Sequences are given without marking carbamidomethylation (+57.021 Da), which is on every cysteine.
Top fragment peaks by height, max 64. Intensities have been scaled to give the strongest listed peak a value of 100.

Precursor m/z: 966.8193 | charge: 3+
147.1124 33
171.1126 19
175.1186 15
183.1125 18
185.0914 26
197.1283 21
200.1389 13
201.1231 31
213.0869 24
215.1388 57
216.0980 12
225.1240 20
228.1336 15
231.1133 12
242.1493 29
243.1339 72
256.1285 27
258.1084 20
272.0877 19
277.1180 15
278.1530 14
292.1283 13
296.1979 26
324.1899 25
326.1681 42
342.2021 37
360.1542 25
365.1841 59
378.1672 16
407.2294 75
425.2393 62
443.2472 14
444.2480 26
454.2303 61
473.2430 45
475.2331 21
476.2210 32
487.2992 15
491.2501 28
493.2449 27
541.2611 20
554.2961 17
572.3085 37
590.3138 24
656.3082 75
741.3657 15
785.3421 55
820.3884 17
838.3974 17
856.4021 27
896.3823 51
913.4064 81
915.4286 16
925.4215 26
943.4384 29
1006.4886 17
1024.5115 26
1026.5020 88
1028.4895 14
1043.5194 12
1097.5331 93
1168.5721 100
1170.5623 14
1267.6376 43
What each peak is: 147.1124 = y1 +K | 278.1530 = y2 +M | 365.1841 = y3 +S | 493.2449 = y4 +Q | 656.3082 = y5 +Y | 785.3421 = y6 +E | 913.4064 = y7 +Q | 1026.5020 = y8 +I | 1097.5331 = y9 +A | 1168.5721 = y10 +A | 1267.6376 = y11 +V | 243.1339 = b2 +EL | 342.2021 = b3 +V | 443.2472 = b4 +T | 590.3138 = b5 +F | 475.2331 = y4-H2O | 476.2210 = y4-NH3 | 896.3823 = y7-NH3 | 225.1240 = b2-H2O | 324.1899 = b3-H2O | 425.2393 = b4-H2O | 572.3085 = b5-H2O | 215.1388 = a2 | 171.1126 = internal VA | 183.1125 = internal VT-H2O | 185.0914 = internal PD-CO | 201.1231 = internal VT | 213.0869 = internal PD | 216.0980 = internal QS | 242.1493 = internal LQ | 258.1084 = internal QE | 292.1283 = internal YQ | 326.1681 = internal PDL | 360.1542 = internal FPD | 454.2303 = internal PDLQ | 541.2611 = internal PDLQS
Proposed peptide: ELVTFPDLQSLSDSVVAAIQEYQSMK - 99%
Elemental formula: C128H204N30O44S
Calculated monoisotopic mass: 2897.4368 Da
Precursor mass error: -0.3 ppm
Intensity explained: 70%
Bonds covered: 15 of 25
Organism: Cricetulus griseus
Neutral mass: 2897.436 Da
Order not fixed by the main ion series: E1-L2, P6-V15

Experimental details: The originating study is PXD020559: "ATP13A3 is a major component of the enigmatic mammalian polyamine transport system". Sample from Cricetulus griseus. The sample: strain: CHO cells; material: cells; extract: membrane fraction. Enzymatic digestion was performed using trypsin. Spectra from Q Exactive HF. Fragment peaks have been charge-reduced to 1+ wherever their charge could be determined.